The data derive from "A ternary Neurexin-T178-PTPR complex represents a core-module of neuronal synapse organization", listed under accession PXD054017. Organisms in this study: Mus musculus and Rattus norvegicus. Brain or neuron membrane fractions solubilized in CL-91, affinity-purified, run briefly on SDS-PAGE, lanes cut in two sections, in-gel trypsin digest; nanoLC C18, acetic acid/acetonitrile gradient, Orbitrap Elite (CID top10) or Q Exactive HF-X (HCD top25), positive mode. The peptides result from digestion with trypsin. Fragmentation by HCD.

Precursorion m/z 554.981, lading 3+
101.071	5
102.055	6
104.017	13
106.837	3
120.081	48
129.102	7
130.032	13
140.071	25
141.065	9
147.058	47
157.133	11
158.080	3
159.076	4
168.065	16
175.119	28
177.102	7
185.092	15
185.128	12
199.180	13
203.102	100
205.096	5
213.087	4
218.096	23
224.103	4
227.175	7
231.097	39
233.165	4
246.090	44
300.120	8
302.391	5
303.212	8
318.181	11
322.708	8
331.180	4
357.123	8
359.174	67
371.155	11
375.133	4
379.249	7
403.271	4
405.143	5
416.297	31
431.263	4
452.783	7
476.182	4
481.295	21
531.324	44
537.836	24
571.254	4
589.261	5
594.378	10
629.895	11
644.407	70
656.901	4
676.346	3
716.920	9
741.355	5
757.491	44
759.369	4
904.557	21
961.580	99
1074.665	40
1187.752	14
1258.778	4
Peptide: TEC(pam)ALLGFLLDLKR (confidence 0.45); alternatively TEC(pam)ALLGFILDLKR (confidence 0.45)
I/L variants: identical fragment masses.
Fragment annotation for the leading candidate:
y1 175.12
y2 303.21
y3 416.30
y4 531.32
y5 644.41
y5²⁺ 322.71
y6 757.49
y6²⁺ 379.25
y7 904.56
y7²⁺ 452.78
y8 961.58
y8²⁺ 481.30
y9 1074.67
y9²⁺ 537.84
y10 1187.75
y10²⁺ 594.38
y11 1258.78
y11²⁺ 629.90
y12²⁺ 716.92
b2 231.10
b3 405.14
b4 476.18
b5 589.26
b7 759.37
b2-H2O 213.09
b5-H2O 571.25
b7-H2O 741.36
a2 203.10
internal-AL-CO 157.13
internal-GF-CO 177.10
internal-AL 185.13
internal-LL-CO 199.18
internal-GF 205.10
internal-C(pam)A-CO 218.10
internal-LL 227.18
internal-C(pam)A 246.09
internal-LGF 318.18
internal-EC(pam)A-H2O 357.12
internal-C(pam)AL 359.17
internal-EC(pam)A 375.13
internal-LLGF 431.26
Imm-E 102.06
Imm-F 120.08